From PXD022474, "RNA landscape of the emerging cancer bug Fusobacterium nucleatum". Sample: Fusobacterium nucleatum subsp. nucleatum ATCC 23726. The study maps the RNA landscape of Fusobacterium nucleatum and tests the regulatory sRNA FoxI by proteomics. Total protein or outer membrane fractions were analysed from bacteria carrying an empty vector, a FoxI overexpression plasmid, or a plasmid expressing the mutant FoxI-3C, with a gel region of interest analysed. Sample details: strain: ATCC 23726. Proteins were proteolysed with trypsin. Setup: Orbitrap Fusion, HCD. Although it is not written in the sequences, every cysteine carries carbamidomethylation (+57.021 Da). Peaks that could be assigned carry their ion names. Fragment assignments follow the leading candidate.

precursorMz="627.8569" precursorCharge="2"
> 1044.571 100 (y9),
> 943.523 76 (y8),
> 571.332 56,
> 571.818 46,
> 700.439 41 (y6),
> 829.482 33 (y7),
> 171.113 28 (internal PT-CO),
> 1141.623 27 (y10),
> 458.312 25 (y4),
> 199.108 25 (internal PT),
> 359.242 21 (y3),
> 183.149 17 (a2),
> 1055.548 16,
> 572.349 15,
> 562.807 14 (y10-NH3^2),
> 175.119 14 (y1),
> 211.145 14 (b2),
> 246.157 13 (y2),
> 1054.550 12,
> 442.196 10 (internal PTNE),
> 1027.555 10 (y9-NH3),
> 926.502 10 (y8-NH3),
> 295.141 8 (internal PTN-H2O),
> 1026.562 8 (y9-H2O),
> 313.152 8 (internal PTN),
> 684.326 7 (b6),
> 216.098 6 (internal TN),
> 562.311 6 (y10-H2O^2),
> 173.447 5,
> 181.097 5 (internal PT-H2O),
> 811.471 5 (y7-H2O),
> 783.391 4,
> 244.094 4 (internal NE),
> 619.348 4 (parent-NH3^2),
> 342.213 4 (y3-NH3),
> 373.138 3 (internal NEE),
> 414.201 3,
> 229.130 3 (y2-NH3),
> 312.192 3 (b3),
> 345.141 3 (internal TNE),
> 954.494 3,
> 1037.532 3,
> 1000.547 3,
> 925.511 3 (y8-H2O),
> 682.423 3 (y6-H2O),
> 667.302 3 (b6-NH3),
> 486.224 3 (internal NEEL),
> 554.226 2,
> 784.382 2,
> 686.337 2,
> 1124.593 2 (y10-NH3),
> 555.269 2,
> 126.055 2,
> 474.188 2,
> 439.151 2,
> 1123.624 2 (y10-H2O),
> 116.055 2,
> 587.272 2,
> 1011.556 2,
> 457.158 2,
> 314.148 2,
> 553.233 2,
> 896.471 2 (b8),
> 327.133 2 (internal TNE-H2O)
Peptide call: IPTNEELVIAR
How sure: confident, 99%
Molecular formula: C55H95N15O18; Calculated mass: 1253.6980 Da; Matched intensity: 75%; From protein: Acetate kinase (ackA, Q8RED7); Position in protein: 381-391; Species: Fusobacterium nucleatum; Observed mass: 1253.699 Da; Order not fixed by the main ion series: none